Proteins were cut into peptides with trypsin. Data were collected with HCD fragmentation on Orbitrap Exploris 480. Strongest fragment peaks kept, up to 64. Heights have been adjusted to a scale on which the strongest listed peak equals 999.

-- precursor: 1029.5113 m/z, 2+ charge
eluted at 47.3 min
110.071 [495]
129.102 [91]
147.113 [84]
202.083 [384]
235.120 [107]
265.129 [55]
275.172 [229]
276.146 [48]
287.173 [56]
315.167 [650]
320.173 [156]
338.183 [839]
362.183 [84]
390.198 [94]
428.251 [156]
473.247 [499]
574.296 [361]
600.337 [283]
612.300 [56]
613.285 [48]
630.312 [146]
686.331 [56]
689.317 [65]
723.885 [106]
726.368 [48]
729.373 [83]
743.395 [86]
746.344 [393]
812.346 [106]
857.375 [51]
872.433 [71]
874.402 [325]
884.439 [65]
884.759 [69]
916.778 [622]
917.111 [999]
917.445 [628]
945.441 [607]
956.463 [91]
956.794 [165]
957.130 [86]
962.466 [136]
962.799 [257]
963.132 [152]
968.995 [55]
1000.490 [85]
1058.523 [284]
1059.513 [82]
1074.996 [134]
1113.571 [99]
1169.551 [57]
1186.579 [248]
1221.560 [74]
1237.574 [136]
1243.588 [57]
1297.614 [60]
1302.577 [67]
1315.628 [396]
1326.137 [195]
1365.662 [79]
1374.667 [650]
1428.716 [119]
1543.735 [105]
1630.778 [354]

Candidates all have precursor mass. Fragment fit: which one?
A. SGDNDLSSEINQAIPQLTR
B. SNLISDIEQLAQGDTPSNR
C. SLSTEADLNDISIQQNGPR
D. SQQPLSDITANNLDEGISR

The answer is B. Match counts for b and y ions: 0 for A, 20 for B, 0 for C and 0 for D.

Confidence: secure, 99%
Labelled peaks: b3 315.167, y9 945.441, y4 473.247, y12 1315.628, y7 746.344, b2 202.083, y5 574.296, y15 1630.778, y8 874.402, y10 1058.523, y11 1186.579, b4 428.251, b6 630.312, y13 1428.716, y14 1543.735, b10 1113.571, b7 743.395, b9 1000.490, b8 872.433, y6 689.317, y12-18 1297.614, y11-17 1169.551, a3 287.173, b6-18 612.300, y8-17 857.375, b6-17 613.285, b7-17 726.368